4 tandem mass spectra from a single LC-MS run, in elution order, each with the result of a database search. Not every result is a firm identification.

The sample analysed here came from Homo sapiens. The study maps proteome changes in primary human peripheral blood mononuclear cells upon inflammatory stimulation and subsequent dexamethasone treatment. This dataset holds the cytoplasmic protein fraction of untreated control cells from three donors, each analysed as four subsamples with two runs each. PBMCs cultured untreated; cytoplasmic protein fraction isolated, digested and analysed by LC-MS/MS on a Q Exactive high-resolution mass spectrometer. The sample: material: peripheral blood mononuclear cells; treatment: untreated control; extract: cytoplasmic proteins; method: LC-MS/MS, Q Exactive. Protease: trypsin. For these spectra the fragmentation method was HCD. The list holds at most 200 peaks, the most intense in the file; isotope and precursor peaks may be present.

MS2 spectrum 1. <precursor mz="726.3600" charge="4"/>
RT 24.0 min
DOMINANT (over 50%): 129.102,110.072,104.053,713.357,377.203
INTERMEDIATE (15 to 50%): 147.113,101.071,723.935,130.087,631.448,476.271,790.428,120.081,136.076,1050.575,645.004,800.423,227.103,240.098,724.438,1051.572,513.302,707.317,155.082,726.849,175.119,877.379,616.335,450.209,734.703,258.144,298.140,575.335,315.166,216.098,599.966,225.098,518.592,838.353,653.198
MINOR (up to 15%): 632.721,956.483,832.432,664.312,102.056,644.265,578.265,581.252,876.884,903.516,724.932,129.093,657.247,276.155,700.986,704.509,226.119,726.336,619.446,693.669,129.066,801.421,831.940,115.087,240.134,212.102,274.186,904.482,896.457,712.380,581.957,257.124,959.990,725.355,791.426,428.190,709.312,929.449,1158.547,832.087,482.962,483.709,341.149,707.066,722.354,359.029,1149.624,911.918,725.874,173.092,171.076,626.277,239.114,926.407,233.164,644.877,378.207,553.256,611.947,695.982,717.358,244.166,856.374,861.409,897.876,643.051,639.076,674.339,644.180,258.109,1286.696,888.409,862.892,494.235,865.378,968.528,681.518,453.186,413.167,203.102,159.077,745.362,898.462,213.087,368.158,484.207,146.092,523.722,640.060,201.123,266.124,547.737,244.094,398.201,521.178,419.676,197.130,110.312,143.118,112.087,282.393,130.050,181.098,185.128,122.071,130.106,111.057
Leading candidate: MPSHQGAEQQQQQHHVFISQVVTEK with an M+1 precursor
Probability correct: 0.90
Peaks accounted for:
101.071,Imm-Q
102.056,Imm-E
104.053,Imm-M
110.072,Imm-H
120.081,Imm-F
129.102,y1-H2O
130.087,y1-NH3
130.106,y1-H2O M+1
147.113,y1
227.103,b4++
240.098,GAE-H2O internal
257.124,QGA internal
258.109,GAE internal
258.144,y2-H2O
276.155,y2
315.166,SQV internal
377.203,y3
378.207,y3 M+1
419.676,b8++
450.209,PSHQ internal
453.186,b4
476.271,y4
483.709,b9++
484.207,b9++ M+1
547.737,b10++
553.256,a5
575.335,y5
578.265,PSHQGA internal
581.252,b5
709.312,b7
712.380,y12++
790.428,y7
791.426,y7 M+1
831.940,y14-NH3++
838.353,b8
876.884,b15++
877.379,b15++ M+1
903.516,y8
904.482,y15++
926.407,b16++
959.990,y16-NH3++
1050.575,y9
1051.572,y9 M+1
1286.696,y11

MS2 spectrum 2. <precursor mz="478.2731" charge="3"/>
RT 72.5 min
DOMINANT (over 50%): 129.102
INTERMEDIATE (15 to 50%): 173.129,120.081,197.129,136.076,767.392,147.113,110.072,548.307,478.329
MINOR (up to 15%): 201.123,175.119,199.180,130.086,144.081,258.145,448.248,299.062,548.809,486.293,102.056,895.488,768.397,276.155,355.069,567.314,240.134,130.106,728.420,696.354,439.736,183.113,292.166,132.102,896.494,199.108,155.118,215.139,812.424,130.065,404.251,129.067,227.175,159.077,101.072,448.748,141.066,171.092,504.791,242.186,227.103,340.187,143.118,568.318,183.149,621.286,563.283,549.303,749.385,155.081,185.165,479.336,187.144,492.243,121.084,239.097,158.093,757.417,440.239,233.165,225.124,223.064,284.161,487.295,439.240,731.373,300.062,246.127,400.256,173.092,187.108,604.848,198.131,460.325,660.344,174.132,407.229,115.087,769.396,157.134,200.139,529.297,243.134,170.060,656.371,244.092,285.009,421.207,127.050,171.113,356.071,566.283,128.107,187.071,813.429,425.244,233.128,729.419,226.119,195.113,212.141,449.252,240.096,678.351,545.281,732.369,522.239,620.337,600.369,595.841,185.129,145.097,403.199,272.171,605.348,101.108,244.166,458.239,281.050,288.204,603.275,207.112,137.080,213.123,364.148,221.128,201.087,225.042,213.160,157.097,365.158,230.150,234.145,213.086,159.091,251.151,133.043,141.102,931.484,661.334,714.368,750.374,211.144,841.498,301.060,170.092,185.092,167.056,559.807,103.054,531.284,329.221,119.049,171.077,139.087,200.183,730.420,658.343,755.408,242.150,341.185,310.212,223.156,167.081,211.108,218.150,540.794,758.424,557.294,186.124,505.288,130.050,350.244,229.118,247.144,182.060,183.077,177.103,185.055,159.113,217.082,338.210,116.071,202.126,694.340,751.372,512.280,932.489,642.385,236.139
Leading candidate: [Gln->pyro-Glu]-QLLSLKAEYKEK
Probability correct: 0.99
Peaks accounted for:
101.072,Imm-Q
101.108,Imm-K
102.056,Imm-E
129.102,y1-H2O
130.086,y1-NH3
136.076,Imm-Y
137.080,Imm-Y M+1
147.113,y1
197.129,a2
198.131,a2 M+1
207.112,b2-H2O
225.124,b2
258.145,y2-H2O
276.155,y2
284.161,y4++
310.212,a3
329.221,SLK internal
338.210,b3
364.148,AEY internal
400.256,SLKA internal
403.199,EYK-H2O internal
404.251,y3
407.229,b4-H2O
421.207,EYK internal
425.244,b4
439.240,y7-H2O++
439.736,y7-NH3++
440.239,y7-NH3++ M+1
448.248,y7++
448.748,y7++ M+1
449.252,y7++ M+2
492.243,KAEY internal
504.791,y8++
505.288,y8++ M+1
548.307,y9++
548.809,y9++ M+1
549.303,y4-H2O
567.314,y4
568.318,y4 M+1
595.841,y10-H2O++
604.848,y10++
605.348,y10++ M+1
678.351,y5-H2O
696.354,y5
749.385,y6-H2O
750.374,y6-NH3
751.372,y6-NH3 M+1
767.392,y6
768.397,y6 M+1
769.396,y6 M+2
895.488,y7
896.494,y7 M+1

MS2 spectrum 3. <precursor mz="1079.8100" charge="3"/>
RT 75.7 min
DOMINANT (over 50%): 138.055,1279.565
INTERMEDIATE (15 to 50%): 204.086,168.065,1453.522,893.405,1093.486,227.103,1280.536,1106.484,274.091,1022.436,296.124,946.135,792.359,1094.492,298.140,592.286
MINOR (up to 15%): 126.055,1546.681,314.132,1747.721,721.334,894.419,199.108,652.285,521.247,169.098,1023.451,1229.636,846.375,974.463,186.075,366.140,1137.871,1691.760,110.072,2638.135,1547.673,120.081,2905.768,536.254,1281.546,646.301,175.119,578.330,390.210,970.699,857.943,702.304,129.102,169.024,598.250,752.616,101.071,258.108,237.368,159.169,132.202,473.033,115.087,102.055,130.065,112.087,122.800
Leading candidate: GQEEQPTHQAPAEAAPESVGEAETAEAMGSAR with an M+1 precursor
Probability correct: 0.65
Competing matches: GQ[Deamidated]EEQPTHQAPAEAAPESVGEAETAEAMGSAR, probability 0.05; GQEEQPTHQ[Deamidated]APAEAAPESVGEAETAEAMGSAR, probability 0.05; GQEEQ[Deamidated]PTHQAPAEAAPESVGEAETAEAMGSAR, probability 0.05
Peaks accounted for (first sequence):
101.071,Imm-Q
102.055,Imm-E
110.072,Imm-H
112.087,Imm-R-NH3
175.119,y1
258.108,GEA internal
296.124,PES-H2O internal
298.140,PAE internal
314.132,PES internal
390.210,y4
521.247,y5
592.286,y6
702.304,b13++
721.334,y7
792.359,y8
846.375,y17++
893.405,y9
1022.436,y10
1093.486,y11
1094.492,y11 M+1
1106.484,b10
1279.565,y13
1691.760,y17

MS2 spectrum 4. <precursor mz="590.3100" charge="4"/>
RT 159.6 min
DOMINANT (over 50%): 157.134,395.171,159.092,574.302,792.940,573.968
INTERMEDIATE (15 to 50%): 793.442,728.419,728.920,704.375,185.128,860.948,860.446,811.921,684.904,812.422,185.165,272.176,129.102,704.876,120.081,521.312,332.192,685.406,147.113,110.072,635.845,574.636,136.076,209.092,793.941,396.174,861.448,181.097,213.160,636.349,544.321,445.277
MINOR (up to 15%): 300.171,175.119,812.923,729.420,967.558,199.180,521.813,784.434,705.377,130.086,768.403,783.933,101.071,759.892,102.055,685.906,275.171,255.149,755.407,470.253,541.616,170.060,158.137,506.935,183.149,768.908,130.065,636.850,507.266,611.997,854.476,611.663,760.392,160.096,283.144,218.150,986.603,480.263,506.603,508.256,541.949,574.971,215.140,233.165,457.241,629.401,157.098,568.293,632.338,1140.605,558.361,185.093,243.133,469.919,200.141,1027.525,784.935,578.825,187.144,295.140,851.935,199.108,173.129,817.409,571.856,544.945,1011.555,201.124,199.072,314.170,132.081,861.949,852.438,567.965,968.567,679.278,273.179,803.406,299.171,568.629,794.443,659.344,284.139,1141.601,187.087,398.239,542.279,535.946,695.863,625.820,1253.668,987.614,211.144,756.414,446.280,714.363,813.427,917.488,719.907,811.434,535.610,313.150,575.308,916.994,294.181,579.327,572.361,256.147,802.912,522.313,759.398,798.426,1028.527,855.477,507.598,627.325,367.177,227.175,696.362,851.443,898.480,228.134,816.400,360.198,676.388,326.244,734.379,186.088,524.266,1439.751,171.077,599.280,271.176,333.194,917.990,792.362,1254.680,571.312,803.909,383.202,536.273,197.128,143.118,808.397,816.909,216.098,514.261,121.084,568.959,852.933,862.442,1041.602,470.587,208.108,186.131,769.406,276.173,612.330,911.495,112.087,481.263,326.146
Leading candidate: EPWLLPSQHNDIIRDALGQR
Probability correct: 0.90
Peaks accounted for:
101.071,Imm-Q
102.055,a1
110.072,Imm-H
112.087,Imm-R-NH3
159.092,Imm-W
160.096,Imm-W M+1
175.119,y1
199.108,a2
209.092,b2-H2O
295.140,PSQ-H2O internal
299.171,LGQ internal
313.150,PSQ internal
360.198,y3
395.171,b3-H2O
396.174,b3-H2O M+1
469.919,y12+++
470.253,y12+++ M+1
470.587,y12+++ M+2
508.256,b4-H2O
521.312,y9++
521.813,y9++ M+1
522.313,y9++ M+2
541.616,y14+++
541.949,y14+++ M+1
542.279,y14+++ M+2
544.321,y5
573.968,y15+++
574.302,y15+++ M+1
574.636,y15+++ M+2
574.971,y15+++ M+3
578.825,y10++
579.327,y10++ M+1
611.663,y16+++
611.997,y16+++ M+1
612.330,y16+++ M+2
635.845,y11++
636.349,y11++ M+1
636.850,y11++ M+2
659.344,y6
679.278,PSQHND internal
695.863,y12-NH3++
696.362,y12-NH3++ M+1
704.375,y12++
704.876,y12++ M+1
705.377,y12++ M+2
759.398,y13-H2O++
759.892,y13-NH3++
760.392,y13-NH3++ M+1
768.403,y13++
768.908,y13++ M+1
769.406,y13++ M+2
798.426,y7-NH3
802.912,y14-H2O++
803.406,y14-NH3++
803.909,y14-NH3++ M+1
811.921,y14++
812.422,y14++ M+1
812.923,y14++ M+2
813.427,y14++ M+3
851.443,y15-H2O++
851.935,y15-NH3++
852.438,y15-NH3++ M+1
852.933,y15-NH3++ M+2
860.446,y15++
860.948,y15++ M+1
861.448,y15++ M+2
861.949,y15++ M+3
916.994,y16++
917.488,y16++ M+1
917.990,y16++ M+2
1253.668,y11-NH3
1254.680,y11-NH3 M+1